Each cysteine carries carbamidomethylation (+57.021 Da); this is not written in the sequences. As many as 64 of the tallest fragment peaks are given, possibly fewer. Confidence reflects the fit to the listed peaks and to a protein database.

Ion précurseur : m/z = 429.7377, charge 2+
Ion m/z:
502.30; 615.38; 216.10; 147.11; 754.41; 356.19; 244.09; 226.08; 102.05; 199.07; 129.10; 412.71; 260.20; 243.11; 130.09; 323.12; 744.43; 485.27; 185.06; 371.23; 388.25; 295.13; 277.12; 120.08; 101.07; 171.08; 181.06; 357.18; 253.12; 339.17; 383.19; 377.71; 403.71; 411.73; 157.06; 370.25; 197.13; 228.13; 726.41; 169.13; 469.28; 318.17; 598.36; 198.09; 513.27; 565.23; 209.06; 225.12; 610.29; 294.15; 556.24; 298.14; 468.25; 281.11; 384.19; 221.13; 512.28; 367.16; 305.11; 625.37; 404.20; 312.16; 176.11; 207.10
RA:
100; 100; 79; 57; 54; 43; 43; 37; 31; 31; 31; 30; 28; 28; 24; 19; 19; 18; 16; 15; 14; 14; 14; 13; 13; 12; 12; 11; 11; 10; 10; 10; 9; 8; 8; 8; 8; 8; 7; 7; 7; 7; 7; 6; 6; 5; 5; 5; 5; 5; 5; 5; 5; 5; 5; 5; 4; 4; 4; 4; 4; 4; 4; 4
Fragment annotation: y4 at 502.30; y5 at 615.38; a2 at 216.10; y1 at 147.11; int(LNQ) at 356.19; b2 at 244.09; b2-H2O at 226.08; E immonium at 102.05; y1-H2O at 129.10; y2 at 260.20; int(NQ) at 243.11; y1-NH3 at 130.09; y6 at 744.43; y4-NH3 at 485.27; y3-NH3 at 371.23; y3 at 388.25; Q immonium at 101.07; b3 at 357.18; b3-H2O at 339.17; y3-H2O at 370.25; int(LN) at 228.13; y6-H2O at 726.41; int(LNQI) at 469.28; y5-NH3 at 598.36
Call: NELNQIK
Confidence: 99%
Matched intensity: 65%
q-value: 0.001
Protein: Thymosin beta (RvY_15927-1, A0A1D1VZP6)
Protein positions: 135-141
Measured neutral mass: 857.461 Da

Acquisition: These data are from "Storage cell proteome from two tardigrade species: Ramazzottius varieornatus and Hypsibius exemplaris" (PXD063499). The study covers Ramazzottius varieornatus and Hypsibius exemplaris. Sample conditions: material: storage cells; treatment: starved 48 h. Digestion protease: trypsin. Spectra were recorded on Orbitrap Exploris 480 using HCD fragmentation.